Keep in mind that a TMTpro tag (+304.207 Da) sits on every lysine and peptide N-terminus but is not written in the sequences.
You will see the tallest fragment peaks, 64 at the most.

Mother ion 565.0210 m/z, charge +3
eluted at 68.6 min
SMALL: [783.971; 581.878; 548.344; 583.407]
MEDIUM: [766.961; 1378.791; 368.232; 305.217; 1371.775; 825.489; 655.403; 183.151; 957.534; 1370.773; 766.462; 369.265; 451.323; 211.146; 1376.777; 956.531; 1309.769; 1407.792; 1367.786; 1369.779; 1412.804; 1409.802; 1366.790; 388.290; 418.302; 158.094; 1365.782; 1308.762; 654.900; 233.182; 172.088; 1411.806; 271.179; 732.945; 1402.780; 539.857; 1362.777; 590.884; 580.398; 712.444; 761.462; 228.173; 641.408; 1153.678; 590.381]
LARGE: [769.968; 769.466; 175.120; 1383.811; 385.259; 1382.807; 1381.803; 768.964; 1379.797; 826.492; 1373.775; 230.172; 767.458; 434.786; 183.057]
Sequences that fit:
1. KMPLTEPLR | 99%
Elemental formula: C64[13C]14H135N15[15N]4O19S; Monoisotopic mass: 1692.0253 Da; Precursor mass error: +9.3 ppm; Intensity explained: 23%; Bond coverage: 6 of 8; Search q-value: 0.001; Protein: E3 ubiquitin-protein ligase MYCBP2 (Mycbp2, Q7TPH6); Position in protein: 2957-2965; Neutral mass: 1692.041 Da
Ion assignments:
y1+	175.120
y3+	385.259
y7+	825.489
y8+	956.531
b1++	369.265
b2++	434.786
b4++	539.857
b5++	590.381
b6++	654.900
y1-NH3+	158.094
y2-NH3+	271.179
y3-NH3+	368.232
cleaved tag	305.217
b5++ isotope	590.884

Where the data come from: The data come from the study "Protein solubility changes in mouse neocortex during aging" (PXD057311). This one is from Mus musculus. The study examines how protein solubility changes in mouse neocortex during aging, profiling the insoluble proteome (insolubilome) as a readout of proteostasis. Neocortex tissue fractions from mice of different ages were labelled with 18-plex TMT, pooled and fractionated, so every run contains all conditions. Conditions of this sample: run type: fraction series; material: neocortex; fraction: basic pH fraction 20. Digestion was done with trypsin. Acquisition details: instrument Orbitrap Exploris 480, fragmentation HCD.